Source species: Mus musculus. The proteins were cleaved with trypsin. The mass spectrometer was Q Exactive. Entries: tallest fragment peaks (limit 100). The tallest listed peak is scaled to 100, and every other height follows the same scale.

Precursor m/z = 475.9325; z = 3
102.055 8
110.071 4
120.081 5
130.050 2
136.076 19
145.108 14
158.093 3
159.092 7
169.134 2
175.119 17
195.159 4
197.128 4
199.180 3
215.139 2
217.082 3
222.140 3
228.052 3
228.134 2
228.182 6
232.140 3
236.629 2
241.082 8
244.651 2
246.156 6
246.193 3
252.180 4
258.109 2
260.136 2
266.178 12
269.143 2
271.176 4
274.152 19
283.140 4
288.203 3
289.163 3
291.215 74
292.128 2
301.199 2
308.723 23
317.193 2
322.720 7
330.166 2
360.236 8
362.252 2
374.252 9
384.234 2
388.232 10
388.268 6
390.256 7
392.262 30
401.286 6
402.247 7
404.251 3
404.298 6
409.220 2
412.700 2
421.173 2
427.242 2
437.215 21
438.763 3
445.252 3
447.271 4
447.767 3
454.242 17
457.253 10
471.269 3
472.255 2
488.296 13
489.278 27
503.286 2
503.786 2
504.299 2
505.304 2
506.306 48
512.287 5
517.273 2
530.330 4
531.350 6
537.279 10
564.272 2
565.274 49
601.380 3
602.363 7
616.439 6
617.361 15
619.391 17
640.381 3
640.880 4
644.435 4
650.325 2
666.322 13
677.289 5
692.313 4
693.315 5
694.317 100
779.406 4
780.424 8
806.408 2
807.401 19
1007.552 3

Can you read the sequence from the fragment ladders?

Precursor (3+) at m/z 475.9325: neutral mass 1424.776 Da.

y-ion ladder, read starting at the C-terminus, from H2O plus a proton (19.018):
y1 291.215: +272.197 = K(+144.10)
y2 392.262: +101.047 = T
y3 506.306: +114.044 = N
y4 619.391: +113.085 = L/I
MH+ exceeds the last y ion by 806.39, corresponding to residues not identified by this step

b ions in order from the N-terminus, measured from a proton (1.007):
b1 274.152: +273.145 = E with the terminal +144.10
b2 437.215: +163.063 = Y
b3 565.274: +128.059 = Q
b4 694.317: +129.043 = E
b5 807.401: +113.084 = L/I

(itraq4)-EYQELLNTK(itraq4) matches; calculated mass 1424.775 Da. The ladders do not distinguish L from I.

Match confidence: confident
Fragment assignments: 102.055 = imm E, 136.076 = imm Y, 145.108 = whole tag, 228.134 = LN internal, 244.651 = y3-H2O^2+, 246.156 = a1, 258.109 = QE internal, 274.152 = b1, 291.215 = y1, 292.128 = YQ internal, 374.252 = y2-H2O, 392.262 = y2, 409.220 = a2, 421.173 = YQE internal, 437.215 = b2, 488.296 = y3-H2O, 489.278 = y3-NH3, 506.306 = y3, 537.279 = a3, 565.274 = b3, 601.380 = y4-H2O, 602.363 = y4-NH3, 619.391 = y4, 666.322 = a4, 677.289 = b4-NH3, 694.317 = b4, 779.406 = a5, 807.401 = b5